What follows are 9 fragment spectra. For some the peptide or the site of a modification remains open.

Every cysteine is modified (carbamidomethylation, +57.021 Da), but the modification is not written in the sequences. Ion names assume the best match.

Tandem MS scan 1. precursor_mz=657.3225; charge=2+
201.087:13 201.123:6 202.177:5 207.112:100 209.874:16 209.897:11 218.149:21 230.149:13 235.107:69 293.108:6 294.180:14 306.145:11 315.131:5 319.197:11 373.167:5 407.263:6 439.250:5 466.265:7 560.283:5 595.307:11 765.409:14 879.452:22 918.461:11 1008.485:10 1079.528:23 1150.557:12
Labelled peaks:
- a(2), 207.112
- b(2), 235.107
- y(10), 1079.528
- y(8), 879.452
- y(2), 218.149
- y(7), 765.409
- TK internal, 230.149
- AE internal, 201.087
- y(11), 1150.557
- y(5), 595.307
- y(3), 319.197
- b(3), 306.145
- y(9), 1008.485
- y(4), 466.265
- y(2)-NH3, 201.123
- AEN internal, 315.131
Putative peptide: YAAENGLEFTKA (confidence 99%)
Calculated monoisotopic mass: 1312.6299 Da
Precursor mass error: +0.4 ppm
Residues the ladder does not order: G6-L7, K11-A12

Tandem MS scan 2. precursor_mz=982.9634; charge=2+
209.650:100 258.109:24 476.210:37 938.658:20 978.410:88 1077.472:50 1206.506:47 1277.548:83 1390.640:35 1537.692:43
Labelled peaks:
- y(8), 978.410
- y(11), 1277.548
- y(9), 1077.472
- y(10), 1206.506
- y(13), 1537.692
- y(12), 1390.640
Putative peptide: AAVDAFIAEVSQESEQDR (confidence 90%)
Calculated monoisotopic mass: 1963.9123 Da
Precursor mass error: -0.0 ppm
Residues the ladder does not order: A1-A5, S11-R18

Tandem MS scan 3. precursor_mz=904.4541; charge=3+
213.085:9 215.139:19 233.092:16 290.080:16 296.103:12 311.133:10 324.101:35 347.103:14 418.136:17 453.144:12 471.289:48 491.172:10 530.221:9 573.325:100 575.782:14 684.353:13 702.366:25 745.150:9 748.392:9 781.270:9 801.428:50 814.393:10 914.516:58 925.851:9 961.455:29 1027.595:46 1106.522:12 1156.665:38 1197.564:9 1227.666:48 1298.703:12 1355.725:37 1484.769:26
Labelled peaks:
- y(4), 471.289
- y(8), 961.455
- b(2), 215.139
- b(11)^2, 575.782
Putative peptide: TLVAYHEAGHALVGALM(ox)PDYDPVQK (confidence 60%)

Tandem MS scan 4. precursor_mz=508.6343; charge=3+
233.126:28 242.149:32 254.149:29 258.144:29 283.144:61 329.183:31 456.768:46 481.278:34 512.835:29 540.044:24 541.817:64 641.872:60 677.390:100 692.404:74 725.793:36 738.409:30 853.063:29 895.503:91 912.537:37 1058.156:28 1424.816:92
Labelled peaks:
- y(12)^2, 677.390
- y(13), 1424.816
- y(7)-NH3, 895.503
- y(9)^2, 541.817
- y(11)^2, 641.872
- y(7)^2, 456.768
- y(7), 912.537
- b(6)-H2O, 481.278
- b(3), 242.149
- b(4), 329.183
- PEEIIR internal, 738.409
- SIG internal, 258.144
Putative peptide: VAASIGLPEEIIRR (confidence 90%)
Calculated monoisotopic mass: 1522.8831 Da
Precursor mass error: -1.3 ppm
Residues the ladder does not order: G6-L7, P8-R14

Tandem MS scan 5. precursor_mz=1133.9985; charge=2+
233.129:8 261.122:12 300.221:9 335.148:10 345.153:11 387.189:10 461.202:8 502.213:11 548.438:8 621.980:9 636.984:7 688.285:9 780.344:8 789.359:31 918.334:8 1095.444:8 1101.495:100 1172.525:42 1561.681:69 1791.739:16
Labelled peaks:
- y(9), 1101.495
- y(13), 1561.681
- y(10), 1172.525
- y(6), 789.359
- y(15), 1791.739
- PY internal, 261.122
- b(4)-H2O, 345.153
- y(2), 335.148
- b(7)-H2O, 688.285
- PYEA internal, 461.202
- b(10), 1095.444
- PY-CO internal, 233.129
Putative peptide: GFTGIDDPYEAPTNPEVECR (confidence 90%)
Calculated monoisotopic mass: 2265.9848 Da
Precursor mass error: -1.0 ppm
Residues the ladder does not order: G1-I5, P8-E10, P12-N14, P15-E18, C19-R20

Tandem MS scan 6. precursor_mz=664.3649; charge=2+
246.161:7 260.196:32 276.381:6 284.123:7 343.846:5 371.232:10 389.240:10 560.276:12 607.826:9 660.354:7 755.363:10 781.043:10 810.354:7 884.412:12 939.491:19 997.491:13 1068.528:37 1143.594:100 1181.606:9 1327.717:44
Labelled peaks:
- y(10), 1143.594
- precursor, 1327.717
- b(10), 1068.528
- y(2), 260.196
- b(9), 939.491
- y(3), 389.240
- y(3)-H2O, 371.232
- y(11)^2, 607.826
- b(11), 1181.606
- PAD internal, 284.123
Putative peptide: IAPADRLSDELK (confidence 90%)
Calculated monoisotopic mass: 1326.7143 Da
Precursor mass error: +0.7 ppm
Residues the ladder does not order: P3-D9

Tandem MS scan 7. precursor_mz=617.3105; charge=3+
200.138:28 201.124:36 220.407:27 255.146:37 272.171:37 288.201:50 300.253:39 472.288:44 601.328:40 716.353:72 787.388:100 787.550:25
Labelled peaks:
- b(7), 787.388
- y(6), 716.353
- y(4), 472.288
- y(5), 601.328
- y(2)-NH3, 255.146
- y(2), 272.171
- a(2), 201.124
Putative peptide: EVSQEITYIADETVPR (confidence 90%)
Calculated monoisotopic mass: 1848.9105 Da
Precursor mass error: -0.5 ppm
Residues the ladder does not order: E1-T7, Y8-A10, T13-V14, P15-R16

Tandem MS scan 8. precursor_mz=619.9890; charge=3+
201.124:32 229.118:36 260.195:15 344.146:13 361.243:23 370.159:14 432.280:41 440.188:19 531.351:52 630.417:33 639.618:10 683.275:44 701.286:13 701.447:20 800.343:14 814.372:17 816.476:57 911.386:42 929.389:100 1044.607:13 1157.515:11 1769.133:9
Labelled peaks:
- b(8), 929.389
- y(8), 816.476
- y(5), 531.351
- b(6)-H2O, 683.275
- b(8)-H2O, 911.386
- y(4), 432.280
- DL internal, 229.118
- y(6), 630.417
- DL-CO internal, 201.124
- y(3), 361.243
- y(7), 701.447
- b(4)-H2O, 440.188
- b(7), 814.372
- y(2), 260.195
- b(6), 701.286
- y(10), 1044.607
- DLD internal, 344.146
- b(10), 1157.515
Putative peptide: EGDRQDLDLDAVVATLK (confidence 99%)
Calculated monoisotopic mass: 1856.9480 Da
Precursor mass error: -1.5 ppm
Residues the ladder does not order: E1-D6, L16-K17

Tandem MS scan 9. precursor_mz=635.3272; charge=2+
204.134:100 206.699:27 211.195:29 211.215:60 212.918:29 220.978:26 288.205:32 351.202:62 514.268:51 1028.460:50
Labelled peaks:
- y(2), 204.134
- y(3), 351.202
- y(4), 514.268
- y(9), 1028.460
Putative peptide: KLNEGDVYFGK (confidence 90%)
Calculated monoisotopic mass: 1268.6401 Da
Precursor mass error: -0.2 ppm
Residues the ladder does not order: K1-L2, N3-V7, G10-K11

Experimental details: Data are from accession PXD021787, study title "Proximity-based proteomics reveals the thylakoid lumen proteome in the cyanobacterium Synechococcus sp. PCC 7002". Species in the dataset: Synechococcus sp. and Picosynechococcus sp. PCC 7002. Proteolytic enzyme: trypsin. Acquired on Q Exactive HF-X. Fragment m/z values are singly charged equivalents where a charge could be assigned, and as recorded otherwise.